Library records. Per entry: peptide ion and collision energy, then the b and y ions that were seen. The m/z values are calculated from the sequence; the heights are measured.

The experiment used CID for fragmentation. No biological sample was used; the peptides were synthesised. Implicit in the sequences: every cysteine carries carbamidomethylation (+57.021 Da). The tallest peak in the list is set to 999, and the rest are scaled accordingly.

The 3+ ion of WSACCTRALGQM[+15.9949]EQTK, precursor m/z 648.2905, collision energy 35
(248.160, 19) <y2>
(253.134, 5) <y4^2>
(274.119, 49) <b2>
(345.156, 33) <b3>
(376.219, 14) <y3>
(419.192, 85) <y7^2>
(461.687, 19) <b7^2>
(475.734, 70) <y8^2>
(497.205, 70) <b8^2>
(505.186, 97) <b4>
(505.262, 97) <y4>
(511.253, 25) <y9^2>
(553.747, 88) <b9^2>
(582.258, 68) <b10^2>
(589.303, 128) <y10^2>
(639.827, 679) <y11^2>
(652.297, 36) <y5>
(665.217, 15) <b5>
(719.805, 207) <b12^2>
(719.842, 207) <y12^2>
(766.265, 26) <b6>
(780.356, 53) <y6>
(784.326, 42) <b13^2>
(799.858, 322) <y13^2>
(835.376, 999) <y14^2>
(837.377, 337) <y7>
(848.355, 31) <b14^2>
(878.892, 426) <y15^2>
(898.879, 83) <b15^2>
(922.366, 15) <b7>
(950.461, 28) <y8>
(993.403, 29) <b8>
(1021.498, 37) <y9>
(1106.487, 8) <b9>

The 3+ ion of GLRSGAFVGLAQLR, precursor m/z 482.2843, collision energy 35
(144.605, 1) <y2^2>
(171.113, 34) <b2>
(175.119, 61) <y1>
(207.627, 2) <b4^2>
(208.634, 3) <y3^2>
(244.153, 26) <y4^2>
(288.203, 194) <y2>
(327.214, 34) <b3>
(329.206, 294) <y6^2>
(345.190, 68) <b7^2>
(378.740, 191) <y7^2>
(394.724, 7) <b8^2>
(414.246, 48) <b4>
(416.262, 539) <y3>
(423.235, 353) <b9^2>
(452.274, 32) <y8^2>
(471.267, 79) <b5>
(487.299, 815) <y4>
(515.296, 485) <b11^2>
(516.303, 358) <y10^2>
(542.305, 36) <b6>
(559.819, 6) <y11^2>
(579.325, 338) <b12^2>
(600.383, 276) <y5>
(635.867, 228) <b13^2>
(657.404, 999) <y6>
(689.373, 277) <b7>
(694.412, 6) <y13^2>
(756.473, 32) <y7>
(788.441, 273) <b8>
(845.463, 209) <b9>
(903.541, 1) <y8>
(958.547, 14) <b10>
(1029.584, 2) <b11>
(1031.600, 1) <y10>
(1157.643, 1) <b12>

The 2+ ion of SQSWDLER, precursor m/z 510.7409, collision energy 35
(175.119, 24) <y1>
(216.098, 319) <b2>
(303.130, 62) <b3>
(304.162, 41) <y2>
(359.680, 5) <y5^2>
(403.196, 10) <y6^2>
(417.246, 62) <y3>
(467.225, 18) <y7^2>
(489.209, 35) <b4>
(532.273, 128) <y4>
(604.236, 53) <b5>
(717.320, 20) <b6>
(718.352, 237) <y5>
(805.384, 999) <y6>
(846.363, 23) <b7>

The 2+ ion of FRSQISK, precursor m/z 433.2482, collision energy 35
(147.113, 197) <y1>
(234.145, 377) <y2>
(238.147, 3) <y4^2>
(260.137, 51) <b4^2>
(304.177, 104) <b2>
(316.679, 44) <b5^2>
(347.229, 140) <y3>
(359.714, 185) <y6^2>
(360.195, 185) <b6^2>
(391.209, 137) <b3>
(519.267, 324) <b4>
(562.320, 249) <y5>
(632.352, 999) <b5>
(718.421, 45) <y6>
(719.383, 985) <b6>

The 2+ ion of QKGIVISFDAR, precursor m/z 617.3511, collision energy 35
(175.119, 21) <y1>
(246.156, 999) <y2>
(257.161, 37) <b2>
(298.145, 11) <y5^2>
(314.182, 18) <b3>
(361.183, 47) <y3>
(404.222, 5) <y7^2>
(427.266, 93) <b4>
(437.263, 3) <b8^2>
(489.274, 17) <y9^2>
(494.777, 7) <b9^2>
(508.251, 197) <y4>
(526.335, 73) <b5>
(530.295, 16) <b10^2>
(553.322, 74) <y10^2>
(595.283, 644) <y5>
(639.419, 52) <b6>
(708.367, 626) <y6>
(726.451, 19) <b7>
(807.436, 873) <y7>
(873.519, 15) <b8>
(920.520, 73) <y8>
(977.541, 732) <y9>
(988.546, 510) <b9>
(1059.583, 19) <b10>
(1105.636, 10) <y10>

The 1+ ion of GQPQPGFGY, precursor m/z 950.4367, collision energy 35
(283.140, 1) <b3>
(386.171, 11) <y3>
(411.199, 4) <b4>
(443.193, 3) <y4>
(508.251, 3) <b5>
(540.245, 753) <y5>
(565.273, 11) <b6>
(668.304, 4) <y6>
(712.341, 182) <b7>
(765.357, 999) <y7>
(769.363, 77) <b8>
(893.415, 1) <y8>

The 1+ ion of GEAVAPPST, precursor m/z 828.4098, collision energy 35
(258.108, 2) <b3>
(304.150, 44) <y3>
(357.177, 2) <b4>
(401.203, 999) <y4>
(428.214, 13) <b5>
(472.240, 132) <y5>
(525.267, 25) <b6>
(571.309, 11) <y6>
(622.320, 6) <b7>
(642.346, 12) <y7>
(709.352, 74) <b8>
(771.388, 1) <y8>

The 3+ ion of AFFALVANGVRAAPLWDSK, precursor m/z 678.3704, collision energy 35
(219.113, 27) <b2>
(234.145, 15) <y2>
(268.129, 3) <y4^2>
(349.172, 13) <y3>
(366.181, 63) <b3>
(373.198, 87) <y6^2>
(408.716, 8) <y7^2>
(437.218, 66) <b4>
(444.235, 16) <y8^2>
(522.285, 131) <y9^2>
(535.251, 26) <y4>
(550.302, 109) <b5>
(571.819, 57) <y10^2>
(573.825, 439) <b11^2>
(600.330, 148) <y11^2>
(609.343, 833) <b12^2>
(644.862, 999) <b13^2>
(648.335, 96) <y5>
(649.371, 226) <b6>
(657.352, 209) <y12^2>
(692.870, 338) <y13^2>
(693.388, 338) <b14^2>
(720.408, 73) <b7>
(742.404, 413) <y14^2>
(745.388, 933) <y6>
(749.930, 48) <b15^2>
(798.946, 353) <y15^2>
(816.425, 52) <y7>
(834.451, 300) <b8>
(834.465, 300) <y16^2>
(842.970, 28) <b16^2>
(887.462, 137) <y8>
(891.472, 52) <b9>
(900.483, 30) <b17^2>
(907.999, 429) <y17^2>
(943.999, 13) <b18^2>
(981.533, 17) <y18^2>
(990.541, 59) <b10>
(1043.563, 3) <y9>
(1146.642, 5) <b11>
(1199.653, 1) <y11>
(1217.679, 11) <b12>
(1288.716, 39) <b13>
(1498.853, 1) <b15>

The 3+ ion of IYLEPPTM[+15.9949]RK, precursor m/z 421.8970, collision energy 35
(147.113, 4) <y1>
(276.152, 3) <y4^2>
(277.155, 195) <b2>
(303.214, 2) <y2>
(324.679, 2) <y5^2>
(373.205, 234) <y6^2>
(390.239, 31) <b3>
(437.726, 71) <y7^2>
(450.249, 2) <y3>
(494.268, 999) <y8^2>
(519.281, 21) <b4>
(551.297, 2) <y4>
(575.800, 476) <y9^2>
(616.334, 1) <b5>
(648.350, 1) <y5>
(713.387, 6) <b6>
(745.403, 14) <y6>
(814.435, 1) <b7>
(874.445, 2) <y7>

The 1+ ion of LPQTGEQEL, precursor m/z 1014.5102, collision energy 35
(339.203, 41) <b3>
(389.203, 32) <y3>
(440.250, 96) <b4>
(497.272, 50) <b5>
(518.246, 5) <y4>
(575.267, 20) <y5>
(626.314, 402) <b6>
(676.315, 330) <y6>
(754.373, 401) <b7>
(804.373, 258) <y7>
(883.416, 999) <b8>
(901.426, 689) <y8>

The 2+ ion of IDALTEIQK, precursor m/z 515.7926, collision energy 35
(147.113, 12) <y1>
(229.118, 401) <b2>
(259.153, 2) <y4^2>
(275.171, 37) <y2>
(300.155, 342) <b3>
(309.676, 1) <y5^2>
(366.219, 4) <y6^2>
(388.255, 65) <y3>
(401.737, 39) <y7^2>
(413.239, 209) <b4>
(459.251, 8) <y8^2>
(618.346, 999) <y5>
(643.330, 41) <b6>
(731.430, 331) <y6>
(756.414, 41) <b7>
(802.467, 922) <y7>
(884.472, 117) <b8>
(917.494, 178) <y8>